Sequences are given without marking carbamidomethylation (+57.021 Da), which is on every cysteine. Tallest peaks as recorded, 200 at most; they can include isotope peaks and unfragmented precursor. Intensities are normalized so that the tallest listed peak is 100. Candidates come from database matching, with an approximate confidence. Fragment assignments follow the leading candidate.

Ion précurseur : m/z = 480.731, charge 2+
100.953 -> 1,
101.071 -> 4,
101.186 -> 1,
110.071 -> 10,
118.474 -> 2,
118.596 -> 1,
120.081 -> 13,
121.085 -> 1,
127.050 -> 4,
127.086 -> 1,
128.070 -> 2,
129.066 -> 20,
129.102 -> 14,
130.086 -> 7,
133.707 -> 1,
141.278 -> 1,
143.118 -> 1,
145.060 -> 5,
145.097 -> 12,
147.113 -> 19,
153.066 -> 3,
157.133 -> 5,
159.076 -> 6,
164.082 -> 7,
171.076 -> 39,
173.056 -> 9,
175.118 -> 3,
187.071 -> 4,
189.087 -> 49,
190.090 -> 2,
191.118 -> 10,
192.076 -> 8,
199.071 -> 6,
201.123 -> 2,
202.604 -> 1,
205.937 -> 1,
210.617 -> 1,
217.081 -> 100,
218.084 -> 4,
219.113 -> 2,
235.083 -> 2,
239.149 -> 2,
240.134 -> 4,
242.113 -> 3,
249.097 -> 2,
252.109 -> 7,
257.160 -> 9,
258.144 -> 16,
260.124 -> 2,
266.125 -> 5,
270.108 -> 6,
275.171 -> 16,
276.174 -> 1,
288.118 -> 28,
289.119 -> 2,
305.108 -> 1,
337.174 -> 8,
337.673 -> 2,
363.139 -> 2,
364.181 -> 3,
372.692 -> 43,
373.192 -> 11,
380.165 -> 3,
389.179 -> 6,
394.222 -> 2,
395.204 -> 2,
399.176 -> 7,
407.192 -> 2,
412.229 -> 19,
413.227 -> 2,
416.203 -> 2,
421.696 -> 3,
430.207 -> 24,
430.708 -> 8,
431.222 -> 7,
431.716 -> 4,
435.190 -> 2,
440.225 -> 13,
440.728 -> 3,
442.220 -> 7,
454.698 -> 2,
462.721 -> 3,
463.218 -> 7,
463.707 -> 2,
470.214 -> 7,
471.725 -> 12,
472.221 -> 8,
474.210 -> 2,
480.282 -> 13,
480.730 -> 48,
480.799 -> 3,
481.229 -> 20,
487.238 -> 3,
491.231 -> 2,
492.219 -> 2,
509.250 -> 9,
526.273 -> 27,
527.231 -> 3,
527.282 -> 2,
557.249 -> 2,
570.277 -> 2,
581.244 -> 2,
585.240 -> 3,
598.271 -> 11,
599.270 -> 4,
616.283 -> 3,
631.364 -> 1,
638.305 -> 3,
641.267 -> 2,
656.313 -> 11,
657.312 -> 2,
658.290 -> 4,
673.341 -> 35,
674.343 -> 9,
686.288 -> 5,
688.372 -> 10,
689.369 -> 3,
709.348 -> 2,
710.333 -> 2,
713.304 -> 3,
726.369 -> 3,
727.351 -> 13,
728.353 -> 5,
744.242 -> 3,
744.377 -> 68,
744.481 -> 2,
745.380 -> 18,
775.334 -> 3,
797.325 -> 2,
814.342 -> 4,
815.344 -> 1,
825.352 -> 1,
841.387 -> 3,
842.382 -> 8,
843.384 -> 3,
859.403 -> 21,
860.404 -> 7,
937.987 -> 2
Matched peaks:
ion	m/z
y1	147.113
y2	275.171
y3	412.229
y4	526.273
y5	673.341
y5^2	337.174
y6	744.377
y6^2	372.692
y7	859.403
y7^2	430.207
b2	217.081
b3	288.118
b4	435.190
b6	686.288
b7	814.342
y1-18	129.102
y1-17	130.086
y2-18	257.160
y2-17	258.144
y3-18	394.222
y3-17	395.204
y4-17	509.250
y5-17	656.313
y6-17	727.351
y6-17^2	364.181
y7-18	841.387
y7-17	842.382
y7-17^2	421.696
b2-18	199.071
b3-18	270.108
b7-17	797.325
a2	189.087
a3	260.124
a4	407.192
a6	658.290
prec-18^2	471.725
prec^2	480.730
int DA-28	159.076
int DA	187.071
int AF-28	191.118
int AF	219.113
int NH	252.109
int HQ	266.125
int NHQ	380.165
int FNH	399.176
int AFNH	470.214
Q immonium	101.071
H immonium	110.071
F immonium	120.081
F immonium+i	121.085
a2+i	190.090
b2+i	218.084
y2+i	276.174
b3+i	289.119
y5^2+i	337.673
y6^2+i	373.192
y7^2+i	430.708
prec^2+i	481.229
y5-17+i	657.312
y5+i	674.343
y6-17+i	728.353
y6+i	745.380
b7+i	815.344
y7-17+i	843.384
y7+i	860.404
Possible peptides:
1) TDAFNHQK - 0.99
Modified residues: none | Formula: C41H61N13O14 | Calculated mass: 959.4461 Da | Bond coverage: 7 of 7 | Protein match: C-CAP/cofactor C-like domain-containing protein (AXG93_613s1030, A0A176VNS2) | Position in protein: 145-152 | Order not shown by the fragments: none

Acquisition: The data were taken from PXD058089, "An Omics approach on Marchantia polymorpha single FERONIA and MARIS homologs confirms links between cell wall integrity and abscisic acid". In terms of species, the sample is from Marchantia polymorpha. Digestion: trypsin. MS/MS on Q Exactive Plus, fragmentation by HCD.